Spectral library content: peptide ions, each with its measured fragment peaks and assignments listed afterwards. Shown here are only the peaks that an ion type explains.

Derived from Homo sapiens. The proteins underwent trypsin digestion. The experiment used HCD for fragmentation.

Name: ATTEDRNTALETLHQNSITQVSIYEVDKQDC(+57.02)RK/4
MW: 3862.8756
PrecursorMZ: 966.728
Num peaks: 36
110.072 75 Imm-H
129.102 19 y1-18
417.716 59 y6^2+
463.245 100 y3
643.300 43 b12-18^2+
699.674 14 b19^3+
777.375 39 b14^2+
777.878 58 b14^2+ iso1
816.733 60 y20^3+
834.428 40 y6
841.414 81 b15^2+
898.428 17 b16^2+
926.461 15 y15-17^2+
932.939 16 b17-18^2+
934.956 79 y15^2+
942.439 21 b9-18
949.453 55 y7
960.428 24 b9
998.484 21 b18^2+
1040.514 21 b19-17^2+
1073.518 18 b10
1092.039 40 y18^2+
1092.543 68 y18^2+ iso1
1113.046 24 b20^2+
1134.532 15 b30^3+
1147.542 22 y19-17^2+
1156.060 39 y19^2+
1177.563 21 y9
1197.593 43 y30^3+
1206.086 22 b22^2+
1224.590 18 y20^2+
1225.084 50 y20^2+ iso1
1303.609 17 b12
1340.607 66 y10
1416.680 67 b13
1515.707 17 b27^2+
Match confidence: 99%

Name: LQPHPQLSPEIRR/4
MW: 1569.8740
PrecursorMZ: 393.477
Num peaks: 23
110.072 100 Imm-H
112.087 11 Imm-R-17
158.092 5 y1-17
175.119 78 y1
214.155 15 a2
222.655 6 y3^2+
225.124 42 b2-17
242.150 64 b2
314.194 4 y2-17
339.203 14 b3
426.234 7 internal PQLS
427.281 6 y3-17
444.305 15 y3
476.261 4 b4
548.318 26 y9^2+
652.334 7 internal PQLSPE
653.374 18 y5-17
670.402 27 y5
684.350 4 b6-17
740.406 15 y6-17
757.431 17 y6
853.497 20 y7-17
870.518 19 y7
Match confidence: 99%

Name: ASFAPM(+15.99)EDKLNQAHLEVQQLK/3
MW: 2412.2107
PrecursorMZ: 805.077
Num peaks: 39
101.071 10 Imm-Q
110.071 16 Imm-H
120.081 100 Imm-F
129.102 20 y1-18
130.086 8 y1-17
131.081 6 a2
147.113 17 y1
159.076 6 b2
191.117 6 internal FA-28
219.111 6 internal FA
235.107 7 internal SF
242.149 5 internal QL
245.095 10 internal PM(+15.99)
251.150 4 internal HL
260.196 11 y2
288.134 97 b3-18
306.144 57 b3
349.187 11 a4
374.136 5 internal PM(+15.99)E
377.181 17 b4
388.256 7 y3
489.163 8 internal PM(+15.99)ED
497.787 12 y8^2+
516.312 7 y4
615.383 10 y5
703.364 19 y18^3+
744.426 17 y6
752.382 5 y19^3+
774.943 7 y13^2+
832.458 7 y14^2+
896.977 8 y15^2+
970.489 5 y16^2+
987.025 46 y17-64^2+
994.566 19 y8
1010.518 10 y17-17^2+
1019.025 50 y17^2+
1054.543 8 y18^2+
1065.606 8 y9
1307.713 8 y11
Match confidence: 99%

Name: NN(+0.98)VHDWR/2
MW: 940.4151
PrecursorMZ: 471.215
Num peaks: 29
110.071 26 Imm-H
112.087 1 Imm-R-17
158.092 2 y1-17
175.119 20 y1
202.082 3 a2
212.066 4 b2-18
230.077 64 b2
237.134 5 internal VH
253.093 14 internal HD
301.149 1 a3
307.145 36 y4^2+
344.168 4 y2-17
352.161 4 internal N(+0.98)VH
356.679 12 y5^2+
361.197 100 y2
405.186 3 y6-18^2+
414.193 16 y6^2+
438.207 3 a4
462.207 4 parent-18^2+
462.703 8 parent-17^2+
466.202 6 b4
476.225 21 y3
563.218 2 b5-18
564.203 3 b5-17
581.232 13 b5
596.251 2 y4-17
613.283 42 y4
712.354 13 y5
827.380 9 y6
Match confidence: 90%
Competing matches: N(+0.98)NVHDWR (confidence 10%)

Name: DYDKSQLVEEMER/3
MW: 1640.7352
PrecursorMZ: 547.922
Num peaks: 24
101.072 7 Imm-Q
102.056 19 Imm-E
104.053 6 Imm-M
136.076 25 Imm-Y
175.119 22 y1
201.123 9 internal VE-28
216.099 6 internal SQ
229.118 6 internal VE
244.130 8 internal DK
251.103 46 a2
279.097 9 b2
304.162 10 y2
341.218 7 internal QLV
435.201 20 y3
564.245 29 y4
675.277 14 y5-18
682.328 11 y11^2+
693.288 100 y5
719.299 9 b6-18
737.309 26 b6
792.356 29 y6
850.392 25 b7
905.439 6 y7
1120.535 6 y9
Match confidence: 99%

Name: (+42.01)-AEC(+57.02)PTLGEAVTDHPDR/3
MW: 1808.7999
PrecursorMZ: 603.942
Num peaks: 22
102.055 52 Imm-E
110.072 35 Imm-H
114.055 52 b1
133.043 91 Imm-C(cam)
175.119 45 y1
243.098 57 b2
258.108 16 internal GEA
387.198 56 y3
455.723 17 y8^2+
469.900 32 y13^3+
498.255 16 internal PTLGE
524.258 100 y4
548.753 39 y10^2+
639.284 17 y5
655.820 16 y12^2+
704.347 62 y13^2+
740.331 55 y6
839.404 29 y7
910.439 37 y8
1039.479 13 y9
1096.501 46 y10
1209.578 17 y11
Match confidence: 99%